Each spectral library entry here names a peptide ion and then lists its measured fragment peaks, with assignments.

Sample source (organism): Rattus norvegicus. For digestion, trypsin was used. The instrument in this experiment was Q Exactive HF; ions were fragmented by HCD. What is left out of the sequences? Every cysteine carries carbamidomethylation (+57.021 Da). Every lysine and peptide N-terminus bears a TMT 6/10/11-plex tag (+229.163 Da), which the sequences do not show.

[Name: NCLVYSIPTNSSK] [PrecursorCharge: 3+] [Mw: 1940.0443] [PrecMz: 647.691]
│ Ion m/z │ RelativeIntensity │ label │
│ 110.0717 │ 13 │  │
│ 120.0812 │ 7 │  │
│ 136.0759 │ 43 │ Y immonium │
│ 171.1129 │ 16 │ internal PT-CO │
│ 175.1195 │ 8 │  │
│ 185.0713 │ 9 │  │
│ 199.1085 │ 13 │ internal PT │
│ 230.1704 │ 38 │ cleaved tag │
│ 233.0936 │ 10 │  │
│ 248.1818 │ 9 │  │
│ 290.1463 │ 6 │  │
│ 295.1717 │ 8 │  │
│ 309.1680 │ 14 │  │
│ 313.1518 │ 5 │ internal PTN │
│ 332.1606 │ 8 │  │
│ 358.7022 │ 9 │  │
│ 376.2760 │ 51 │ y1 │
│ 405.1590 │ 5 │  │
│ 406.1621 │ 6 │  │
│ 407.1564 │ 5 │  │
│ 422.7422 │ 6 │ y6-H2O++ │
│ 423.2332 │ 11 │ y6-NH3++ │
│ 427.2717 │ 20 │  │
│ 431.7463 │ 34 │ y6++ │
│ 433.2986 │ 5 │  │
│ 463.3092 │ 21 │ y2 │
│ 475.3458 │ 15 │  │
│ 483.8145 │ 12 │  │
│ 504.2465 │ 18 │ b2 │
│ 550.3414 │ 23 │ y3 │
│ 557.3490 │ 6 │  │
│ 588.4285 │ 9 │  │
│ 614.8603 │ 34 │  │
│ 617.3287 │ 44 │ b3 │
│ 620.3469 │ 9 │  │
│ 643.0583 │ 7 │  │
│ 664.3843 │ 35 │ y4 │
│ 679.3776 │ 18 │  │
│ 688.4035 │ 6 │ a4 │
│ 716.3977 │ 63 │ b4 │
│ 717.4743 │ 9 │  │
│ 735.9240 │ 15 │  │
│ 748.3990 │ 5 │ y5-NH3 │
│ 765.4351 │ 26 │ y5 │
│ 766.4290 │ 8 │  │
│ 774.4169 │ 5 │  │
│ 775.4196 │ 21 │  │
│ 785.4614 │ 7 │  │
│ 789.9788 │ 6 │  │
│ 810.9146 │ 8 │  │
│ 832.4993 │ 9 │  │
│ 844.4716 │ 11 │ y6-H2O │
│ 845.4607 │ 10 │ y6-NH3 │
│ 858.5050 │ 9 │  │
│ 862.4839 │ 100 │ y6 │
│ 879.4573 │ 19 │ b5 │
│ 894.0265 │ 23 │  │
│ 894.5331 │ 39 │  │
│ 948.4846 │ 60 │ b6-H2O │
│ 966.4921 │ 43 │ b6 │
│ 979.5638 │ 8 │  │
│ 1061.5665 │ 16 │ b7-H2O │
│ 1062.5870 │ 11 │  │
│ 1079.5698 │ 9 │ b7 │
$$$$
P(correct): 99%